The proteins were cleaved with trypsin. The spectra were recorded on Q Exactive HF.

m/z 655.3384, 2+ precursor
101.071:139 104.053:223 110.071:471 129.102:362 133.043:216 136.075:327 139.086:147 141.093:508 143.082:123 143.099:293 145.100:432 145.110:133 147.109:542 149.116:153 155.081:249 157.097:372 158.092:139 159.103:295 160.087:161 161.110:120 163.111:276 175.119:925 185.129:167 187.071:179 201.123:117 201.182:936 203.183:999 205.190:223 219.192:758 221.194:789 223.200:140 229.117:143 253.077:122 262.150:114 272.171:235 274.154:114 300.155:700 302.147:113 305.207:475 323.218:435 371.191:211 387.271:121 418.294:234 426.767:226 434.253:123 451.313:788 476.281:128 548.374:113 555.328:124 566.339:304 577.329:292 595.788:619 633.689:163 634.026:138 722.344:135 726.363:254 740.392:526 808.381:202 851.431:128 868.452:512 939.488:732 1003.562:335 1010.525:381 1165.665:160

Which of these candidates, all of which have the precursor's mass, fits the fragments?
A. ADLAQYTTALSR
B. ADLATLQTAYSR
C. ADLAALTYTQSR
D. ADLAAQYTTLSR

Candidate D.

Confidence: 0.99
Peak annotations:
- Imm-Q, 101.071
- Imm-Y, 136.075
- y1-NH3, 158.092
- y1, 175.119
- b2, 187.071
- y2, 262.150
- b3, 300.155
- b4, 371.191
- y4, 476.281
- y5, 577.329
- y6, 740.392
- y7-NH3, 851.431
- y7, 868.452
- y8, 939.488
- y9, 1010.525